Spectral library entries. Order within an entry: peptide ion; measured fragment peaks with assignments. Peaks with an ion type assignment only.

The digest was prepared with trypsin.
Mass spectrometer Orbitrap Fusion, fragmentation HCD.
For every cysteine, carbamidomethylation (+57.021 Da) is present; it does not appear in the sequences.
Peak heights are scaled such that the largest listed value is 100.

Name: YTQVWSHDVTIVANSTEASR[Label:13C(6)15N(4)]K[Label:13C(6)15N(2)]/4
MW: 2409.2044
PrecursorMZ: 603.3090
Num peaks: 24
136.076 100 imm(Y)
230.113 15 int. TQ
237.123 46 a2
265.118 16 b2
375.167 14 b3-H2O
398.718 13 y7^2
455.738 9 y8^2
479.307 27 y4
491.262 18 y9^2
600.281 13 b10-H2O^2
600.773 9 b10-NH3^2
608.349 41 y5
709.400 45 y6
796.430 41 y7
823.435 9 y15^2
866.948 10 y16^2
892.443 9 y8-H2O
893.437 15 y8-NH3
910.468 45 y8
960.000 12 y17^2
964.483 20 y9-NH3
981.504 48 y9
1080.578 21 y10
1199.547 9 b10-H2O
ID confidence: very strong